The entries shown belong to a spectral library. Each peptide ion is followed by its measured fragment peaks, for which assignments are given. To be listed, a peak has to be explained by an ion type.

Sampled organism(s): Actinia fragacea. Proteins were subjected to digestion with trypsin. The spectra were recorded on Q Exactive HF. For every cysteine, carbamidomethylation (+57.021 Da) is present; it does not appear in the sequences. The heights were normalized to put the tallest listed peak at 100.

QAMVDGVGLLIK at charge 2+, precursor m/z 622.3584
(101.071 37) a1
(104.053 69) imm(M)
(129.102 69) y1-H2O
(130.086 53) y1-NH3
(147.112 100) y1
(172.107 47) a2
(182.092 27) b2-H2O
(200.102 32) b2
(260.195 60) y2
(314.116 33) b3-NH3
(373.279 39) y3
(543.383 36) y5
(613.350 39) parent-H2O++
(699.472 42) y7
(814.499 67) y8
(913.568 33) y9
(1044.607 28) y10
Conf.: very high

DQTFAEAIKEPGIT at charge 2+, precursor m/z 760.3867
(102.055 19) y1-H2O
(120.080 20) imm(F)
(155.081 23) internal PG
(221.127 16) internal TF-CO
(227.065 19) b2-NH3
(244.092 100) b2
(249.122 17) internal TF
(268.164 30) internal PGI
(272.123 16) internal AEA
(327.128 82) b3-H2O
(345.138 51) b3
(387.221 95) y4
(442.263 24) internal EAIK
(474.194 25) b4-H2O
(644.357 47) y6
(757.444 23) y7
(763.321 16) b7
(828.479 23) y8
(957.517 20) y9
(1028.558 32) y10
(1133.548 31) b10
(1287.616 28) b12
Conf.: very high

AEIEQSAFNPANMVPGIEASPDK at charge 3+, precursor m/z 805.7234
(104.053 12) imm(M)
(120.080 13) imm(F)
(129.102 7) y1-H2O
(155.081 7) internal PG
(169.097 6) internal PA
(173.091 6) a2
(197.128 5) internal VP
(201.086 16) b2
(243.133 5) internal EI
(262.117 5) internal FN
(283.139 22) internal NPA
(314.170 8) b3
(359.191 11) y3
(397.181 5) internal NPAN
(397.207 6) internal PGIE
(414.178 8) internal PANM
(446.223 10) y4
(457.233 17) y9++
(517.257 5) y5
(571.267 5) b5
(646.300 10) y6
(729.332 5) b7
(816.404 8) y8
(913.457 100) y9
(973.423 6) b9-NH3
(990.446 13) b9
(1012.530 10) y10
(1257.607 7) y12
Conf.: very high

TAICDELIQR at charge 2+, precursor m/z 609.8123
(101.071 10) imm(Q)
(102.055 14) imm(E)
(133.043 11) imm(C(cam))
(145.096 45) a2
(173.091 67) b2
(175.118 25) y1
(286.175 9) b3
(303.176 14) y2
(416.260 15) y3
(467.224 12) y7++
(529.343 15) y4
(658.385 23) y5
(773.410 50) y6
(933.440 100) y7
(1046.525 36) y8
Conf.: very high

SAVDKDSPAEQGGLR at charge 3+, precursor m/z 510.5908
(101.071 46) imm(Q)
(102.055 41) imm(E)
(131.081 100) a2
(159.076 61) b2
(175.118 56) y1
(402.243 88) y4
(513.274 25) y5-NH3
(530.301 66) y5
(659.338 36) y6
(703.319 27) b7
(730.380 21) y7
(827.432 33) y8
(1029.493 23) y10
Conf.: very high

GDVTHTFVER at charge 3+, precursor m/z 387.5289
(102.055 22) imm(E)
(110.071 100) imm(H)
(120.080 54) imm(F)
(145.060 37) a2
(173.055 27) b2
(175.118 80) y1
(385.699 56) y6-H2O++
(394.704 31) y6++
(403.228 22) y3
(436.222 42) y7-H2O++
(445.227 32) y7++
(550.295 42) y4
(651.341 99) y5
Conf.: very high